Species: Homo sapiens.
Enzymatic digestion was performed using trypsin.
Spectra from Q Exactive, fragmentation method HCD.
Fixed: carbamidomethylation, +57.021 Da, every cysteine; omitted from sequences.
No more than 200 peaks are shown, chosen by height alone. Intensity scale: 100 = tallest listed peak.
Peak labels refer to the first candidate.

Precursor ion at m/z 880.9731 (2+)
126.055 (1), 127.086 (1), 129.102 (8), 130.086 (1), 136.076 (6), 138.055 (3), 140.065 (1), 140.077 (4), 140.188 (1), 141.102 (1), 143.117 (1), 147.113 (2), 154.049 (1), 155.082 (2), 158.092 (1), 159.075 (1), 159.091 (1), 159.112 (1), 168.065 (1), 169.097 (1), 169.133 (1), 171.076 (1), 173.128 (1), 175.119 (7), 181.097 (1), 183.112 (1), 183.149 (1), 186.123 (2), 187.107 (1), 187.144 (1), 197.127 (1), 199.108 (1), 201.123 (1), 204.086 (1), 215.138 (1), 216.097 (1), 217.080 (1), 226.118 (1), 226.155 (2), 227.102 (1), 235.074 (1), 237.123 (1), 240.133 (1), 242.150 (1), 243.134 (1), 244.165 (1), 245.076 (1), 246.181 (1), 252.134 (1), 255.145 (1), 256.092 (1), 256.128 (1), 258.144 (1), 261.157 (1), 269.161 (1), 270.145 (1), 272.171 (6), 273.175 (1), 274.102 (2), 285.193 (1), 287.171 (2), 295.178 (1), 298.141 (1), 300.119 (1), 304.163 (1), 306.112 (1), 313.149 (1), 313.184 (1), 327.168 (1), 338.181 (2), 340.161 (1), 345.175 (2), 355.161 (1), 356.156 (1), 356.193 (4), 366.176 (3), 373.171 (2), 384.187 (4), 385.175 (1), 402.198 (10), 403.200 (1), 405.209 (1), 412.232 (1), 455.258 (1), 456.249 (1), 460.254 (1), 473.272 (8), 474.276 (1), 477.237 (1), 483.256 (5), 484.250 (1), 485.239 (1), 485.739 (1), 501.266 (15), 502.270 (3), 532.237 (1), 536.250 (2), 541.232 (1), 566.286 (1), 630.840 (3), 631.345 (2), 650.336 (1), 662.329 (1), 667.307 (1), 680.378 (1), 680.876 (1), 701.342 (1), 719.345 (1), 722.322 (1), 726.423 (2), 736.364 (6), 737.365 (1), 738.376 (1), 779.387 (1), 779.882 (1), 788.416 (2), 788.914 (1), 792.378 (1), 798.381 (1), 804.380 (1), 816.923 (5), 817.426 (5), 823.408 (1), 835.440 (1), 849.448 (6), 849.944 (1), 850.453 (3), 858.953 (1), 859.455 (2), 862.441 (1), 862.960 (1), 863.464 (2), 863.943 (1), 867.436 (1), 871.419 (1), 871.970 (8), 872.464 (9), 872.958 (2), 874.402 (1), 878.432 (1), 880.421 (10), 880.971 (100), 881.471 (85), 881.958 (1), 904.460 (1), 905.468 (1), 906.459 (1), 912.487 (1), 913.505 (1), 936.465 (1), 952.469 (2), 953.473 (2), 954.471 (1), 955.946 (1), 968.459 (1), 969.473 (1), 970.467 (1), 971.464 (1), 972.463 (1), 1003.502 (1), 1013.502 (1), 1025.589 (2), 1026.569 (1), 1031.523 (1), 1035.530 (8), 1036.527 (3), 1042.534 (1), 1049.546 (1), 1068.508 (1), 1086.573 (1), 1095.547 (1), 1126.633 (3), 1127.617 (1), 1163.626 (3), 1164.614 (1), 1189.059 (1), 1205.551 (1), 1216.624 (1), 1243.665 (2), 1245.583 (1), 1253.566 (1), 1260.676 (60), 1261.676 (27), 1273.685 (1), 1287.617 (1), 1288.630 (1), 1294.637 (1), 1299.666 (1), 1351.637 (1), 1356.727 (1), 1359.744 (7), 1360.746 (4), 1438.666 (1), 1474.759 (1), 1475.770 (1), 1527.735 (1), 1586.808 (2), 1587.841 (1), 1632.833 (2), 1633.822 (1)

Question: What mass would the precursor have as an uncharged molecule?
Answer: 1759.932 Da; that is (m/z − 1.00728) times 2.

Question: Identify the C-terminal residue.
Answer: Residue: arginine (R).

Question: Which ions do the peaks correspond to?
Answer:
158.092 → y1-NH3
159.075 → int GT
159.091 → immonium W
169.097 → b2-NH3
169.133 → int VP-CO
173.128 → int IS-CO
175.119 → y1
183.112 → int IS-H2O
186.123 → b2
197.127 → int VP
201.123 → int IS
217.080 → int TD
226.155 → int PK
256.092 → int GTD-H2O
269.161 → b3-H2O
270.145 → b3-NH3
274.102 → int GTD
287.171 → b3
304.163 → y2
373.171 → int GTDV
384.187 → b4-H2O
385.175 → b4-NH3
402.198 → b4
403.200 → b4 iso1
405.209 → y3
412.232 → int PKW
473.272 → a5
474.276 → a5 iso1
483.256 → b5-H2O
501.266 → b5
502.270 → b5 iso1
536.250 → y4
630.840 → y10++
631.345 → y10++ iso1
680.378 → y11++
680.876 → y11++ iso1
719.345 → y6-NH3
726.423 → b7
736.364 → y6
737.365 → y6 iso1
788.416 → y13++
788.914 → y13++ iso1
816.923 → y14++
817.426 → y14++ iso1
849.448 → y7
850.453 → y7 iso1
871.970 → parent-H2O++
872.464 → parent-NH3++
872.958 → parent-NH3++ iso1
880.971 → parent++
881.471 → parent++ iso1
912.487 → b8
1025.589 → b9
1035.530 → y8
1036.527 → y8 iso1
1163.626 → y9
1243.665 → y10-NH3
1260.676 → y10
1261.676 → y10 iso1
1356.727 → b12
1359.744 → y11
1360.746 → y11 iso1
1474.759 → y12
1475.770 → y12 iso1
1586.808 → b14
1632.833 → y14

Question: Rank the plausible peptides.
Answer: KGTDVPKWISIMTER, probability 99%

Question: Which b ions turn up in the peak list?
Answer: b2, b3, b4, b5, b7, b8, b9, b12 and b14.

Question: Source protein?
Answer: Annexin A2 (ANXA2, P07355), residues 206 to 220 (shared; other genes: 1).